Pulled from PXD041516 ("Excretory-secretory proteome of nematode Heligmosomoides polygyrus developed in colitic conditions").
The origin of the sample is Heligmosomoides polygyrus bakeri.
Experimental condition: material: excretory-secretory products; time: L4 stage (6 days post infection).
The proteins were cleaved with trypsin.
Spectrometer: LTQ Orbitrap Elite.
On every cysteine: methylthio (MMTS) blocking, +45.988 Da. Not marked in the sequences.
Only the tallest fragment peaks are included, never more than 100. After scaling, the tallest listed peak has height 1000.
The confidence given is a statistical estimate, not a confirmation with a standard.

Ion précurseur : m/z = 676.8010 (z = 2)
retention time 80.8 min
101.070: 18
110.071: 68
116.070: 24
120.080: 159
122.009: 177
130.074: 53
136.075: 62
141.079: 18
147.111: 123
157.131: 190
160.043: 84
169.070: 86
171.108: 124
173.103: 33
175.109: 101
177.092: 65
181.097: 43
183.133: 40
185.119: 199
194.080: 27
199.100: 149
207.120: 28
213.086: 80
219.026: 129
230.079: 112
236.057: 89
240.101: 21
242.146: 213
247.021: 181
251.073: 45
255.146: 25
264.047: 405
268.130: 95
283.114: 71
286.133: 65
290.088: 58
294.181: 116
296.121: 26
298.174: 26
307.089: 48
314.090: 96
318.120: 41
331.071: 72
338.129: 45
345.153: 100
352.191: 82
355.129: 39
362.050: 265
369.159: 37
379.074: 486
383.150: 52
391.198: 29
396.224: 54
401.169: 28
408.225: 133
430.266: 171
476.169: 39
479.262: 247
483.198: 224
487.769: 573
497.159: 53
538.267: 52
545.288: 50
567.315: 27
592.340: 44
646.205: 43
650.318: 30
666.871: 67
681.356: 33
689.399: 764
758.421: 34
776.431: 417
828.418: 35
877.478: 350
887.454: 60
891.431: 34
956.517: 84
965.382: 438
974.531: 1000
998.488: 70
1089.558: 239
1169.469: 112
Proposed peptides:
#1 CNDPTSPIANFK	99%
PTMs: only the fixed ones; Theoretical neutral mass: 1351.5901 Da; Intensity explained: 59%; Bond coverage: 10 of 11; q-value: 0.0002; Protein match: Activin_recp domain-containing protein (HPBE_LOCUS6033, A0A3P7X186); Position in protein: 93-104
Assignments:
* 120.080 = imm. F
* 122.009 = a1
* 147.111 = y1
* 213.086 = internal-DP
* 230.079 = internal-ND
* 247.021 = b2-NH3
* 264.047 = b2
* 294.181 = y2
* 298.174 = internal-SPI
* 362.050 = b3-NH3
* 379.074 = b3
* 391.198 = y3-NH3
* 396.224 = internal-PIAN
* 401.169 = internal-DPTS
* 408.225 = y3
* 479.262 = y4
* 487.769 = y9++
* 545.288 = y10++
* 567.315 = internal-PTSPIA
* 592.340 = y5
* 689.399 = y6
* 758.421 = y7-H2O
* 776.431 = y7
* 877.478 = y8
* 956.517 = y9-H2O
* 974.531 = y9
* 1089.558 = y10